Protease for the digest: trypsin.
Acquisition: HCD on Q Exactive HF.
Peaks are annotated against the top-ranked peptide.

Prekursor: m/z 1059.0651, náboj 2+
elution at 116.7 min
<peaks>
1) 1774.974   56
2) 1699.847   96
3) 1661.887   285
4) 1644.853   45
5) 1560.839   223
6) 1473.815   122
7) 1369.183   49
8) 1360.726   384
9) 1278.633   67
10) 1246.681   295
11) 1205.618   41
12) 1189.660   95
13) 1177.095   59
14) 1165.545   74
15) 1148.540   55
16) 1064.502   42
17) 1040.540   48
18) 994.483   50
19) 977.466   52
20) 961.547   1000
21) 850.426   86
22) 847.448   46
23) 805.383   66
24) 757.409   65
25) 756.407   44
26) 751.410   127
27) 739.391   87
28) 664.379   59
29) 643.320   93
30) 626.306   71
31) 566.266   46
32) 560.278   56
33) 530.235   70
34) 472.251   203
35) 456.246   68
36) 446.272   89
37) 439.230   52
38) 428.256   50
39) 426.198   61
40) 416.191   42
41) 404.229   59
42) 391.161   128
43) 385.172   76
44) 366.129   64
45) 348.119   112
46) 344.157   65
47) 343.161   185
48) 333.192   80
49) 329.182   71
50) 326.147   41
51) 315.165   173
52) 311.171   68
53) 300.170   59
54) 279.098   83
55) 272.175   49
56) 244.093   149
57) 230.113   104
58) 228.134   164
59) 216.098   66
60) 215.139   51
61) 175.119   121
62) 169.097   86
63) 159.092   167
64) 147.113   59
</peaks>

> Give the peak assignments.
{"175.12": "y1 +R", "664.38": "y6", "751.41": "y7 +S", "961.55": "y9 +PI", "1189.66": "y10 +K(+100.02)", "1246.68": "y11 +G", "1360.73": "y12 +N", "1473.82": "y13 +L", "1560.84": "y14 +S", "1661.89": "y15 +T", "1774.97": "y16 +I", "244.09": "b3 +AGD", "343.16": "b4 +V", "456.25": "b5 +I", "757.41": "b8 +TSL", "1644.85": "y15-NH3", "216.10": "a3", "315.17": "a4", "215.14": "int(IT)", "228.13": "int(LN)"}

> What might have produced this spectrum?
AGDVITSLNGK(+100.02)PISSFAALR
Match probability: 0.90

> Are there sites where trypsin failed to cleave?
Missed cleavages: none.

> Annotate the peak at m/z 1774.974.
Ion y16 is the peak at m/z 1774.974: the last 16 residues (ITSLNGKPISSFAALR), charge 1+.

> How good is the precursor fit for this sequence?
A theoretical m/z of 1059.0655 puts the error at -0.4 ppm.